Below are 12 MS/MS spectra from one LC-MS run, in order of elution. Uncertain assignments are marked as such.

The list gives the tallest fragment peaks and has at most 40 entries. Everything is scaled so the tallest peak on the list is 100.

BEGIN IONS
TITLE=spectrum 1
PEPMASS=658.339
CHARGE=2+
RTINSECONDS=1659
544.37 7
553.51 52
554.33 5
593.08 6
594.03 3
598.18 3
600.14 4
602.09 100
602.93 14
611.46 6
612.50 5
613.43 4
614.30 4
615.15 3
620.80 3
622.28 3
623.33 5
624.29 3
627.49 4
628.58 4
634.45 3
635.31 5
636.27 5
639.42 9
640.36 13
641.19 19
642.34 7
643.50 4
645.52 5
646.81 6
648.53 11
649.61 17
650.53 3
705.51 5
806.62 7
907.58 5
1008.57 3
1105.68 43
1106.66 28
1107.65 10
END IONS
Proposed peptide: LPPTTTC(pam)QQQK
Estimated confidence: 75%
Also possible: another sequence or form (25%)
Labelled peaks: y10++ = 602.09 | y9++ = 553.51 | y9 = 1105.68 | y9 isotope = 1106.66 | p-H2O++ = 649.61 | y6 = 806.62 | b6 = 611.46 | y5 = 705.51 | y7 = 907.58 | y8 = 1008.57

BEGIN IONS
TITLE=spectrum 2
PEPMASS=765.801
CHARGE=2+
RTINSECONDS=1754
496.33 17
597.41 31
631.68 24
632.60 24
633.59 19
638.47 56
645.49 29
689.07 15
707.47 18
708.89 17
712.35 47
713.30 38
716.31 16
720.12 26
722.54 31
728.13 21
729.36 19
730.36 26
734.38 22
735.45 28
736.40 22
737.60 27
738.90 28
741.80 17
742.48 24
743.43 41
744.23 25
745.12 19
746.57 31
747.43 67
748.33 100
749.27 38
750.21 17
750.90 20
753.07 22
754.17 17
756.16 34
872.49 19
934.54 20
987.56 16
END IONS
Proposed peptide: GPSC(cam)QDC(pam)DTGYTR
Estimated confidence: 30%
Also possible: another sequence or form (70%)
Labelled peaks: y6 = 712.35 | y5 = 597.41 | y10++ or b6 = 645.49 | y12++ = 737.60 | b8 = 934.54 | y4 = 496.33 | y11++ = 689.07

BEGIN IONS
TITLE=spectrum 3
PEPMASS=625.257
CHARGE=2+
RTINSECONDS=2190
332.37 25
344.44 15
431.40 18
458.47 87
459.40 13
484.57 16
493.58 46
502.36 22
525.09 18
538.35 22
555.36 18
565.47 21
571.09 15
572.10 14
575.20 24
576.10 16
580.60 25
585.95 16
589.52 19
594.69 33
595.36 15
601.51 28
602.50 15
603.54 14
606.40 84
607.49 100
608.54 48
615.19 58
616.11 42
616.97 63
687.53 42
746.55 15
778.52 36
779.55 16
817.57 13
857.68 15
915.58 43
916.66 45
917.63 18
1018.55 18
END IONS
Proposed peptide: C(pam)C(cam)HC(cam)C(cam)LLGR
Estimated confidence: 70%
Also possible: another sequence or form (30%)
Labelled peaks: y4 = 458.47 | y7 = 915.58 | y6 = 778.52 | y5-NH3 = 601.51 | y8++ or b8++ = 538.35 | b7 = 1018.55 | y6 isotope = 779.55 | y5-NH3 isotope = 602.50 | y4 isotope = 459.40

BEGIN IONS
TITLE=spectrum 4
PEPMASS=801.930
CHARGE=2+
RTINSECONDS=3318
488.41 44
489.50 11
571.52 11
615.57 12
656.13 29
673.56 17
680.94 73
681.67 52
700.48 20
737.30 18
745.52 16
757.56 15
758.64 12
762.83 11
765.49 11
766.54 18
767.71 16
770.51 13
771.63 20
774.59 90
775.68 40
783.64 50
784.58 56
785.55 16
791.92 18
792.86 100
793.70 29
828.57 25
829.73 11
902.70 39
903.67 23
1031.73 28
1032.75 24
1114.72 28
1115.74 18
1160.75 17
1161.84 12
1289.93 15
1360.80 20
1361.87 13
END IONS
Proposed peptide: LKAEEEKGNDLLSR via the M+1 peak
Estimated confidence: 99%
Also possible: none found
Cleavages seen: 7 of 13
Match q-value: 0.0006
Labelled peaks: p-H2O++ = 792.86 | y7 = 774.59 | y12++ = 680.94 | y4 = 488.41 | y7 isotope = 775.68 | y8 = 902.70 | y9 = 1031.73 | b10 = 1114.72 | b7 = 828.57 | y8 isotope = 903.67 | y12 = 1360.80 | b6 = 700.48 | b10 isotope = 1115.74 | y10 = 1160.75 | y7-NH3 = 757.56 | y11 = 1289.93 | y12 isotope = 1361.87 | y10 isotope = 1161.84 | b5 = 571.52 | y4 isotope = 489.50 | b7 isotope = 829.73

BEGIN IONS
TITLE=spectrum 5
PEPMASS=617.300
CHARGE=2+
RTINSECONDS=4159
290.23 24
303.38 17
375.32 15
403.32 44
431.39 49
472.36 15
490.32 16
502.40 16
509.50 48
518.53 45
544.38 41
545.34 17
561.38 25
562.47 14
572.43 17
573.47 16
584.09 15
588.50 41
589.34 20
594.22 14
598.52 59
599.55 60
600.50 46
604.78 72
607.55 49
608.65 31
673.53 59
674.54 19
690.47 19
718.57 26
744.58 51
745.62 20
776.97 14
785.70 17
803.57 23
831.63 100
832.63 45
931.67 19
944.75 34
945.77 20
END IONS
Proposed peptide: C(pam)DISAEIQQR
Estimated confidence: 70%
Also possible: another sequence or form (30%)
Labelled peaks: y7 = 831.63 | y5 = 673.53 | y6 = 744.58 | y3 = 431.39 | y7 isotope = 832.63 | b3 = 403.32 | y4 = 544.38 | y8 = 944.75 | b5 = 561.38 | b2 = 290.23 | b7 = 803.57 | y6 isotope = 745.62 | y8 isotope = 945.77 | b8 = 931.67 | b6 = 690.47 | y5 isotope = 674.54 | y4 isotope = 545.34 | y2 = 303.38 | b4 = 490.32 | a3 = 375.32 | b4-H2O = 472.36

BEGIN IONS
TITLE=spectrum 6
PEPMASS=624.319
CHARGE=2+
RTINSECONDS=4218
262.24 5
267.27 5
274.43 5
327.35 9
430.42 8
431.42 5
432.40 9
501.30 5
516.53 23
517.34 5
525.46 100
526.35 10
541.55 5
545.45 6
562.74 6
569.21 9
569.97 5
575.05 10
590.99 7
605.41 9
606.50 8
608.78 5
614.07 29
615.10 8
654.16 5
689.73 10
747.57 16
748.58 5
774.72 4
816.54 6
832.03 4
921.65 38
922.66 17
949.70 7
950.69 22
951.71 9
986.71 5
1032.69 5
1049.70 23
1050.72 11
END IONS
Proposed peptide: VVQC(pam)SDLGLDK
Estimated confidence: 75%
Also possible: another sequence or form (25%)
Labelled peaks: y9++ = 525.46 | y8 = 921.65 | y9-H2O++ = 516.53 | y9 = 1049.70 | y8 isotope = 922.66 | y7 = 747.57 | y9 isotope = 1050.72 | y10++ = 575.05 | y4 = 432.40 | b3 = 327.35 | b7 = 816.54 | y5 = 545.45 | y9-NH3 = 1032.69 | y7 isotope = 748.58 | y2 = 262.24 | b4 = 501.30 | b9 = 986.71

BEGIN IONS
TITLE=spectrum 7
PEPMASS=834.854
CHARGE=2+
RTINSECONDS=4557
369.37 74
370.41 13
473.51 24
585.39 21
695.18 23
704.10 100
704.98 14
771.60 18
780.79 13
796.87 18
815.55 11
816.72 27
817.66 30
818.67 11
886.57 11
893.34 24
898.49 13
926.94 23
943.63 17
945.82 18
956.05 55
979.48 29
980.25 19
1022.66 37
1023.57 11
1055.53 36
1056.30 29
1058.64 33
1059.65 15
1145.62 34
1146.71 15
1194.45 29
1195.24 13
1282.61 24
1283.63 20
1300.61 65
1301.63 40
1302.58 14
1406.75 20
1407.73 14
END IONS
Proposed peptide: YVTC(cam)SN(deam)GDWSEPPR
Estimated confidence: 98%
Also possible: none found
Cleavages seen: 8 of 13
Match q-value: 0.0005
Labelled peaks: y12++ = 704.10 | y3 = 369.37 | b11 = 1300.61 | b11 isotope = 1301.63 | y10 = 1145.62 | y9 = 1058.64 | b11-H2O = 1282.61 | y5 = 585.39 | b11-H2O isotope = 1283.63 | y12 = 1406.75 | y6 = 771.60 | y8 = 943.63 | y9 isotope = 1059.65 | y10 isotope = 1146.71 | y12 isotope = 1407.73 | b8 = 898.49 | y3 isotope = 370.41 | y7 = 886.57

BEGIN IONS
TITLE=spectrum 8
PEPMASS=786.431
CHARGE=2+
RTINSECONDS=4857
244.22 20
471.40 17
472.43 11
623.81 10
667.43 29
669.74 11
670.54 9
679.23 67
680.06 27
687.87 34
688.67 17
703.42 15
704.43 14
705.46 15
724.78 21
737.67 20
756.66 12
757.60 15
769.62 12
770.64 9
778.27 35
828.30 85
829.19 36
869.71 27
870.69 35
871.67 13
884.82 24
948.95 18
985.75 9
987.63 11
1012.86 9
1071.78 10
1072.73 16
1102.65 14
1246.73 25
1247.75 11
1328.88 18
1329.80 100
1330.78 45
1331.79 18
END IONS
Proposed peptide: VVQC(pam)SDLGLDKVPK
Estimated confidence: 40%
Also possible: another sequence or form (60%)
Labelled peaks: y8 = 869.71 | y2 = 244.22 | b12 = 1328.88 | y4 = 471.40 | b6 = 703.42 | y7 = 756.66 | y10 = 1071.78

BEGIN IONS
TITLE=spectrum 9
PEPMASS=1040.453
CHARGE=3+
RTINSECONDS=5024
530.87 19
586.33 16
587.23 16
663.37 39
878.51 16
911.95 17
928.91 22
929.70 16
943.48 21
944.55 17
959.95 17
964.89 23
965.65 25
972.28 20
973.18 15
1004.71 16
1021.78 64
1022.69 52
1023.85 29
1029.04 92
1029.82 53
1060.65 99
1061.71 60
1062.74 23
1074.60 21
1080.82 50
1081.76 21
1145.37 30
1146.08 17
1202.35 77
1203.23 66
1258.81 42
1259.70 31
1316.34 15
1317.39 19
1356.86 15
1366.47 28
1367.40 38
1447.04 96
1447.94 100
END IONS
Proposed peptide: QVC(cam)TDINEC(cam)E(me)TGQHNC(cam)VPNSVC(cam)INTR
Estimated confidence: 35%
Also possible: another sequence or form (65%)
Labelled peaks: y9 = 1060.65 | y24++ = 1447.04 | y20++ = 1202.35 | y9 isotope = 1061.71 | y18++ = 1080.82 | y21++ = 1258.81 | y5 = 663.37 | y19++ = 1145.37 | y23++ = 1366.47 | y24+++ = 964.89 | y16++ = 928.91 | b8-NH3 = 943.48 | y9++ = 530.87 | y15++ = 878.51 | b5-H2O or y15+++ = 586.33 | y22++ = 1316.34

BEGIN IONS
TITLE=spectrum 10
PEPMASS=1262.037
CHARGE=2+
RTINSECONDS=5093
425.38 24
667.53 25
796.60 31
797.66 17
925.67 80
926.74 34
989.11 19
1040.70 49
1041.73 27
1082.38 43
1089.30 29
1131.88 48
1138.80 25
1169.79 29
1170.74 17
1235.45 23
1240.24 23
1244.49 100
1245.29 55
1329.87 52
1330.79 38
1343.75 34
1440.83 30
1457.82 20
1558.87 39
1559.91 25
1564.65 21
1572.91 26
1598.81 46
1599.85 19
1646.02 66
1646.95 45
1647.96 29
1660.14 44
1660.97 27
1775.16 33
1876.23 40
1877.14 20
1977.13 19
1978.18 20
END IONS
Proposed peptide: SC(cam)VGE(me)TTESTQC(cam)EDEELEHLR
Estimated confidence: 80%
Also possible: another sequence or form (20%)
Labelled peaks: y7 = 925.67 | y13 = 1646.02 | y10 = 1329.87 | y8 = 1040.70 | b14 = 1598.81 | y13 isotope = 1646.95 | y15 = 1876.23 | y12 = 1558.87 | y10 isotope = 1330.79 | y7 isotope = 926.74 | y14 = 1775.16 | y6 = 796.60 | y11-NH3 = 1440.83 | y9 = 1169.79 | y18++ = 1089.30 | y8 isotope = 1041.73 | y12 isotope = 1559.91 | y19++ = 1138.80 | y5 = 667.53 | y3 = 425.38 | y15 isotope = 1877.14 | y16 isotope = 1978.18 | y11 = 1457.82 | b14 isotope = 1599.85 | y16++ = 989.11 | y16 = 1977.13 | y9 isotope = 1170.74 | y6 isotope = 797.66

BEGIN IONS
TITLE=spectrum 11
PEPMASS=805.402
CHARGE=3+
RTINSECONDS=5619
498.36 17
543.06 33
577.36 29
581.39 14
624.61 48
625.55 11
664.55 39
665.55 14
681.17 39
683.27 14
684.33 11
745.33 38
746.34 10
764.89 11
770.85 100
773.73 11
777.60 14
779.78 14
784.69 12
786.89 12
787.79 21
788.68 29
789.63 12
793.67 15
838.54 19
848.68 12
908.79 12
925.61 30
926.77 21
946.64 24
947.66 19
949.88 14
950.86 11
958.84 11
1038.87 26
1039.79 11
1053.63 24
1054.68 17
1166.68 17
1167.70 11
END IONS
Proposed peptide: RLIDQYGTHYLQSGSLGGEYR via the M+1 peak
Estimated confidence: 65%
Also possible: RLIDQYGTHYLQ(deam)SGSLGGEYR (15%); another sequence or form (20%)
A deamidated peptide is hard to tell from a heavier isotope of the unmodified one.
Labelled peaks (top candidate): b10++ = 624.61 | b11++ = 681.17 | b12++ = 745.33 | b9++ = 543.06 | y9 = 925.61 | b13++ = 788.68 | b19++ = 1038.87 | y10 = 1053.63 | y9 isotope = 926.77 | y8 = 838.54 | y11 = 1166.68 | b4 = 498.36 | y10 isotope = 1054.68 | y5 = 581.39 | y14++ = 784.69 | y11 isotope = 1167.70 | y17++ = 958.84

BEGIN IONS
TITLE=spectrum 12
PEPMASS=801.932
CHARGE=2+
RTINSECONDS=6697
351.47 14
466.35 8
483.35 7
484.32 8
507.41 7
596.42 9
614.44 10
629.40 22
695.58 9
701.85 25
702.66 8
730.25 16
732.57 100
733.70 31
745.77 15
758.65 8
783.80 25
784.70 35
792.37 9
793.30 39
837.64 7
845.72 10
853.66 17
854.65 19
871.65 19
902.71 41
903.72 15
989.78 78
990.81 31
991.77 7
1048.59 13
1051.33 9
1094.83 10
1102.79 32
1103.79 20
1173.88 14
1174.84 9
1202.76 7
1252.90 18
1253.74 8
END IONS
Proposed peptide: LSNN(deam)ALSGLPQGVFGK
Estimated confidence: 60%
Also possible: LSN(deam)NALSGLPQGVFGK (35%)
Localization is not certain.
Labelled peaks (top candidate): y7 = 732.57 | y10 = 989.78 | y9 = 902.71 | p-H2O++ = 793.30 | y11 = 1102.79 | y10 isotope = 990.81 | y7 isotope = 733.70 | y11 isotope = 1103.79 | b9 = 871.65 | b9-NH3 = 854.65 | b13 = 1252.90 | b9-H2O = 853.66 | y9 isotope = 903.72 | y15++ = 745.77 | y3 = 351.47 | y12 = 1173.88 | y8 = 845.72 | b6 = 614.44 | b6-H2O = 596.42 | y12 isotope = 1174.84 | b5-NH3 = 484.32 | b8 = 758.65 | b13 isotope = 1253.74 | y5 = 507.41 | b5-H2O = 483.35

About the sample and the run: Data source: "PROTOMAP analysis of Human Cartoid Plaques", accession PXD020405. The biological source of the sample is Homo sapiens. 100 µg protein extract separated on 10% SDS-PAGE; each lane cut into 22 bands, in-gel trypsin digestion; label-free LC-MS/MS on LTQ or LTQ Orbitrap Velos. Sample conditions: material: carotid atherosclerotic plaque tissue; clinical group: carotid atherosclerosis; method: SDS-PAGE in-gel tryptic digest, label-free LC-MS/MS; fraction: gel band 5. Proteins were proteolysed with trypsin. Method used for fragmentation: CID. Fragment tolerance: 0.5 m/z.